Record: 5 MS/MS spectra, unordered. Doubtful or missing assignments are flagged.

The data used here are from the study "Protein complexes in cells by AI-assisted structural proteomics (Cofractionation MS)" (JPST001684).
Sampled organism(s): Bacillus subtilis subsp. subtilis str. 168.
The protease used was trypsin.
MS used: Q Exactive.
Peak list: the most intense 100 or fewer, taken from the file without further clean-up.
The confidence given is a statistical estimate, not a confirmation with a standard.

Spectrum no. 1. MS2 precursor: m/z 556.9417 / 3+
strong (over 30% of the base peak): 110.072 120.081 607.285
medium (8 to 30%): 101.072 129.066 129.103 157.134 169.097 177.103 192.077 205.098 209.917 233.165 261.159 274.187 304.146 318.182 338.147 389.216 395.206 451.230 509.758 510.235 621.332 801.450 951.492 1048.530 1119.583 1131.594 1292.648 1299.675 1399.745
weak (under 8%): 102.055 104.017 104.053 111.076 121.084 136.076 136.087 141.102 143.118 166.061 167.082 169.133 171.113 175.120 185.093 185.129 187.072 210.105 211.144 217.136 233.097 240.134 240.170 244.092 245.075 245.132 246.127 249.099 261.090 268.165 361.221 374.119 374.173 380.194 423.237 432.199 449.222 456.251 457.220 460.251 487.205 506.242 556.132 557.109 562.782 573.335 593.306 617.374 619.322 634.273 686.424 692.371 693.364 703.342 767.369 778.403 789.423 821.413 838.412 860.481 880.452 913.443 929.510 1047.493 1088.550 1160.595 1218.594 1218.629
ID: FIDEEITTLPN[+0.9840]GYR
Conf.: 99%
Elemental formula: C75H113N17O26
Bond coverage: 7 of 13
Protein match: Uncharacterized protein YwbC (ywbC, P39586)
Protein positions: 96-109
Peak annotations: 102.06 (immonium E); 120.08 (immonium F); 121.08 (immonium F M+1); 136.08 (immonium Y); 175.12 (y1); 233.17 (a2); 261.16 (b2); 304.15 (y5^2); 374.12 (int. DEE); 395.21 (y3); 487.21 (int. IDEE); 509.76 (y9-NH3^2); 510.24 (y4); 607.29 (y5); 634.27 (b5); 703.34 (y6-NH3); 821.41 (y7)

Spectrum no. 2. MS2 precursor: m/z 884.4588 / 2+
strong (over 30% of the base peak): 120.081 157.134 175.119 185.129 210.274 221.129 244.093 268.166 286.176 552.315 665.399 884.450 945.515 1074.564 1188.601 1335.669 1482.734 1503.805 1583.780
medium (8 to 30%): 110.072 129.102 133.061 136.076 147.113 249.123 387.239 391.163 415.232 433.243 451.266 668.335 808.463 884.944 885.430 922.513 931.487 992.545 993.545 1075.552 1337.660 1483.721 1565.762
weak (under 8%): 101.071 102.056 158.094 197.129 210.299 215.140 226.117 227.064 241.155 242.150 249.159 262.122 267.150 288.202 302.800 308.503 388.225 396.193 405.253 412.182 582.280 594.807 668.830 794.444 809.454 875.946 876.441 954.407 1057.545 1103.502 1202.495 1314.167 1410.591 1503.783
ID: ALTFFNEHE[+14.0157]LTYLR
Conf.: 85%
Elemental formula: C83H122N20O23
Bond coverage: 12 of 13
Protein match: Glucose-6-phosphate isomerase (pgi, P80860)
Protein positions: 11-24
Peak annotations: 102.06 (immonium E); 110.07 (immonium H); 120.08 (immonium F); 136.08 (immonium Y); 157.13 (a2); 158.09 (y1-NH3); 175.12 (y1); 185.13 (b2); 197.13 (int. LT-H2O); 215.14 (int. LT); 221.13 (int. TF-CO); 244.09 (int. NE); 249.12 (int. TF); 268.17 (b3-H2O); 286.18 (b3); 288.20 (y2); 391.16 (int. FNE); 396.19 (int. TFF); 415.23 (b4-H2O); 433.24 (b4); 451.27 (y3); 552.32 (y4); 594.81 (y9^2); 665.40 (y5); 668.34 (y10^2); 808.46 (y6); 875.95 (precursor-NH3^2); 876.44 (precursor-NH3^2 M+1); 945.52 (y7); 1057.55 (y8-NH3); 1074.56 (y8); 1103.50 (b9); 1188.60 (y9); 1335.67 (y10); 1482.73 (y11); 1565.76 (y12-H2O); 1583.78 (y12)

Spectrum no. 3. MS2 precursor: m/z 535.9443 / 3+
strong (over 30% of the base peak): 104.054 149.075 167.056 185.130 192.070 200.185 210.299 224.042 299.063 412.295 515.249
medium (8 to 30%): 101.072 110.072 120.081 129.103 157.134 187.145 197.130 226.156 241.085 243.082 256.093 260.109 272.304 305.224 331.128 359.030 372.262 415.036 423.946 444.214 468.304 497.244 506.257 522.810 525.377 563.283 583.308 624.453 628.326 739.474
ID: KAEDALEIDTTSLSI
Conf.: 55%
Peak annotations: 444.21 (b4); 497.24 (b5-H2O); 515.25 (b5); 628.33 (b6)

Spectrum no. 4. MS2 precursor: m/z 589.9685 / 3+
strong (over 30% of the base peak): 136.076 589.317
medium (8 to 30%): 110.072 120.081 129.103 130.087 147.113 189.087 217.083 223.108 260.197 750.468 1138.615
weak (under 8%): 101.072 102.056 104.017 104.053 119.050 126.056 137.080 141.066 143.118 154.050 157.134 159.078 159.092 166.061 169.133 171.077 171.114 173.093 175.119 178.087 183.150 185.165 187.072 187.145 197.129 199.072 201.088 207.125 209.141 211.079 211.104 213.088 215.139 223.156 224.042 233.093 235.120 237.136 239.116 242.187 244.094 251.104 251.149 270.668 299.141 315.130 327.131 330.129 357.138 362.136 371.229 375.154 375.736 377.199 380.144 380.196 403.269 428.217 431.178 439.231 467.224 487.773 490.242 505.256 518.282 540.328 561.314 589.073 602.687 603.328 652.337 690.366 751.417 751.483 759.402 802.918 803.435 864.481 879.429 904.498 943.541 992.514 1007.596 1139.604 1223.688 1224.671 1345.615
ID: YSELHPHTLTAEEIK
Conf.: 99%
Elemental formula: C79H122N20O26
Bond coverage: 9 of 14
Protein match: GMP synthase [glutamine-hydrolyzing] (guaA, P29727)
Protein positions: 32-46
Peak annotations: 102.06 (immonium E); 110.07 (immonium H); 129.10 (y1-H2O); 130.09 (y1-NH3); 136.08 (immonium Y); 137.08 (immonium Y M+1); 147.11 (y1); 173.09 (int. TA); 187.15 (int. TL-CO); 189.09 (int. SE-CO); 197.13 (int. TL-H2O); 199.07 (int. SE-H2O); 201.09 (int. AE); 207.13 (int. HP-CO); 215.14 (int. TL); 217.08 (int. SE); 223.11 (a2); 223.16 (int. LH-CO); 233.09 (b2-H2O); 235.12 (int. HP); 239.12 (int. HT); 242.19 (y2-H2O); 251.10 (b2); 251.15 (int. LH); 260.20 (y2); 330.13 (int. AEE); 362.14 (b3-H2O); 371.23 (y3-H2O); 380.14 (b3); 380.20 (int. ELH); 431.18 (int. TAEE); 467.22 (int. SELH); 518.28 (y4); 690.37 (y6); 759.40 (y13^2); 802.92 (y14^2); 904.50 (y8); 1138.62 (y10)

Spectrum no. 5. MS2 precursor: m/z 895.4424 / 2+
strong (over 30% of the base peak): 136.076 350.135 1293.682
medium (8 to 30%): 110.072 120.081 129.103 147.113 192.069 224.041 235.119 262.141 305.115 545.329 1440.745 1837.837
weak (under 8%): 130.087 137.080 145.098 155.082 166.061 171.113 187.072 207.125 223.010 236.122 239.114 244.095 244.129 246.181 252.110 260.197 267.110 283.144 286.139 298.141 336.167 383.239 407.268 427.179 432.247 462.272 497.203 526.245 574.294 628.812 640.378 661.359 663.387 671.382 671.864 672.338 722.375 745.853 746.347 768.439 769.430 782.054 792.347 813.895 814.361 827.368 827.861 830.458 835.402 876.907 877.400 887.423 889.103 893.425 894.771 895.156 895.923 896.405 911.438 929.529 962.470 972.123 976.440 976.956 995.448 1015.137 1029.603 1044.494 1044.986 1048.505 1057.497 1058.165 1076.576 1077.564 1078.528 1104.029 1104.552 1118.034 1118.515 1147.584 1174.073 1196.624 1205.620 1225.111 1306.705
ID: DAYFPGE[+14.0157]EVQGTVHVK
Conf.: 45%
Other candidates: DAYFPGEE[+14.0157]VQGTVHVK, probability 45%
Protein match: Sporulation-control protein spo0M (spo0M, P71088)
Protein positions: 25-40
Peak annotations, taking the likeliest candidate: 110.07 (immonium H); 120.08 (immonium F); 129.10 (y1-H2O); 130.09 (y1-NH3); 136.08 (immonium Y); 137.08 (immonium Y M+1); 147.11 (y1); 155.08 (int. PG); 187.07 (b2); 246.18 (y2); 298.14 (int. PGE[+14.0157]); 350.14 (b3); 383.24 (y3); 427.18 (int. PGE[+14.0157]E); 497.20 (b4); 640.38 (y6); 768.44 (y7); 1196.62 (y11); 1293.68 (y12); 1440.75 (y13)